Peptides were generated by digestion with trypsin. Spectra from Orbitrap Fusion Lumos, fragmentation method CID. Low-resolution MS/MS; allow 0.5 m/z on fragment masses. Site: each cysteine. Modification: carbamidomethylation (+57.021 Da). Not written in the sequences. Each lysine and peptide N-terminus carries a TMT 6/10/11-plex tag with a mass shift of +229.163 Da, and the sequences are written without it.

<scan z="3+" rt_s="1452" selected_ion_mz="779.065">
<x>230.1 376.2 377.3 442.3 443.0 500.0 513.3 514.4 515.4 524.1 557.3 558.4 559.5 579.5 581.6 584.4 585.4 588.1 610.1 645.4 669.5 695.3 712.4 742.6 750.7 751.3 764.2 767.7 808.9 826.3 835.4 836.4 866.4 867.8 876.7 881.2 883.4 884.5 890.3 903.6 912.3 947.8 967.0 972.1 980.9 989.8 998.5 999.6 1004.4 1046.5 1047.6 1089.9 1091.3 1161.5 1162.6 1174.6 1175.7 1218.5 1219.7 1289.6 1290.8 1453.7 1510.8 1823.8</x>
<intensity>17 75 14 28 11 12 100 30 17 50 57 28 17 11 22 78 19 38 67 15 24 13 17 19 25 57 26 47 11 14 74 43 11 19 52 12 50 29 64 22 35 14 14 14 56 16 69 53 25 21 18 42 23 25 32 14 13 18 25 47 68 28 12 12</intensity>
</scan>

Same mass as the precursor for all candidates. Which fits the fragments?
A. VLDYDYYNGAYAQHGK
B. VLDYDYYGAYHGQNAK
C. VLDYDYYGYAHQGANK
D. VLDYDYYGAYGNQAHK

(D)
The b and y ions that match come to 14 for A, 20 for B, 17 for C and 24 for D.

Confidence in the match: secure, 99%
Assignments: y1 376.2 | y1 isotope 377.3 | b2 442.3 | b6++ 500.0 | y2 513.3 | y2 isotope 514.4 | b3 557.3 | y3 584.4 | y3 isotope 585.4 | y9++ 588.1 | b8++ 610.1 | b9++ 645.4 | y10++ 669.5 | y4 712.4 | y11++ 751.3 | y5 826.3 | b5 835.4 | b5 isotope 836.4 | y6-NH3 866.4 | b13++ 876.7 | y6 883.4 | y6 isotope 884.5 | y13++ 890.3 | b14++ 912.3 | y14++ 947.8 | b15++ 980.9 | b6 998.5 | b6 isotope 999.6 | y15++ 1004.4 | y7 1046.5 | b7 1161.5 | y9 1174.6 | b8 1218.5 | b9 1289.6